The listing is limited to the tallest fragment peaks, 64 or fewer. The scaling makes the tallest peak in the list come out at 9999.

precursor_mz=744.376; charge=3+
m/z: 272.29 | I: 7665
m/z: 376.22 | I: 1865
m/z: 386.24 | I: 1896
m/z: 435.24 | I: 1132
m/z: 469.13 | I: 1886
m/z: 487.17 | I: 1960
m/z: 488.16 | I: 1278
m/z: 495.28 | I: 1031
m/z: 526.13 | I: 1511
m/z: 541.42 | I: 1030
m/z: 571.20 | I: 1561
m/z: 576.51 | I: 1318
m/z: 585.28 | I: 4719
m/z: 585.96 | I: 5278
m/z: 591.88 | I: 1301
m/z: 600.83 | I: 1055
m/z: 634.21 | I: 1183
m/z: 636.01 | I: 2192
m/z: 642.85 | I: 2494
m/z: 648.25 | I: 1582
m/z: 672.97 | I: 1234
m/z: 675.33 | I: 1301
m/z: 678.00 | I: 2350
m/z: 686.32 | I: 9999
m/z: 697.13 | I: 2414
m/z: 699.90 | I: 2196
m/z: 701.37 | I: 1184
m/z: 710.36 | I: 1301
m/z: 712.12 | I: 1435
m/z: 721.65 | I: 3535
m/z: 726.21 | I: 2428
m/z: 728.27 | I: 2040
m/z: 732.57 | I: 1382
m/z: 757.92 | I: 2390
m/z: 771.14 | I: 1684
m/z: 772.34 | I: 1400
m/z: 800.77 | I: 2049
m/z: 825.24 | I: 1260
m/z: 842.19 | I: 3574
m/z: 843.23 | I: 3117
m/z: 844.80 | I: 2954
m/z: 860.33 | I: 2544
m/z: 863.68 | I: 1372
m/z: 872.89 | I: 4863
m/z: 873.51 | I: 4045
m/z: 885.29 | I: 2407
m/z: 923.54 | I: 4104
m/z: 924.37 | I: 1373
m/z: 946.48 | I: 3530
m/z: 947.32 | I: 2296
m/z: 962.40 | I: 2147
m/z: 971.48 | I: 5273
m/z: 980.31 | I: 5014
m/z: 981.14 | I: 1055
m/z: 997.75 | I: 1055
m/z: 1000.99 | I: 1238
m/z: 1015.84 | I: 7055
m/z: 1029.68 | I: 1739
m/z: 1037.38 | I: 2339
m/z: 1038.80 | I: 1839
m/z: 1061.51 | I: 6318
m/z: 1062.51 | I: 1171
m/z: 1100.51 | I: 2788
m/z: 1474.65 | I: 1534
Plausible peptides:
  TVNATGSSAAPGSSDK[TMT6plex]PSDPR (probable, 90%)
Matched intensity: 39% | Backbone bonds with an ion: 9 of 20 | Protein match: Zinc finger CCCH domain-containing protein 4 (ZC3H4, Q9UPT8)
Marked peaks: 272.29: y2, 386.24: b4, 487.17: b5, 571.20: y5, 585.96: b14-H2O^2, 686.32: y11^2, 701.37: b8-NH3, 721.65: y12^2, 800.77: y14^2, 844.80: y15^2, 860.33: b10, 872.89: y16^2, 971.48: b19-H2O^2, 980.31: b19^2, 1015.84: y19^2

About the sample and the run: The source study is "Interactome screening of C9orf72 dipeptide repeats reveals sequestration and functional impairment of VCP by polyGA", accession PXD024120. The material is from Homo sapiens. The sample: strain: HEK293T; material: cells; extract: streptavidin pull-down of biotinylated proteins; mixed conditions: BioID2 alone, BioID2-polyGP, -polyGA, -polyPA, -polyGR, -polyPR, pools. The peptides come from proteins digested with trypsin. The measurements used Orbitrap Fusion Lumos as the mass spectrometer and CID for fragmentation. The fragment scans are low resolution (about ±0.5 m/z).